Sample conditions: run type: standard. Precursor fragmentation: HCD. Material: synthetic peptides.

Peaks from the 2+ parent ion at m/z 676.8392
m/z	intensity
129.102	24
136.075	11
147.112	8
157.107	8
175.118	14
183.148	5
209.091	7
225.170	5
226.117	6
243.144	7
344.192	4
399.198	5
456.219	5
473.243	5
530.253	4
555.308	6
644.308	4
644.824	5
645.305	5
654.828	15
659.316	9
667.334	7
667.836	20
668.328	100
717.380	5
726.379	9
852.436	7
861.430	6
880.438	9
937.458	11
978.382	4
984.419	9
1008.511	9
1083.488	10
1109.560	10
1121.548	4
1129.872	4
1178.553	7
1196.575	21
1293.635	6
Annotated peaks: 136.08 -> immonium Y, 157.11 -> y1-H2O, 175.12 -> y1, 399.20 -> y4-NH3, 456.22 -> y5-NH3, 473.24 -> y5, 667.84 -> prec-H2O++, 668.33 -> prec-NH3++, 717.38 -> b6, 852.44 -> a7, 880.44 -> b7, 937.46 -> b8, 984.42 -> y9, 1083.49 -> y10, 1121.55 -> b10, 1178.55 -> b11, 1196.58 -> y11
Suggested sequence: RIVTSC(cam)YGPSGR (high)
Molecular formula: C56H93N19O18S
Observed mass: 1351.664 Da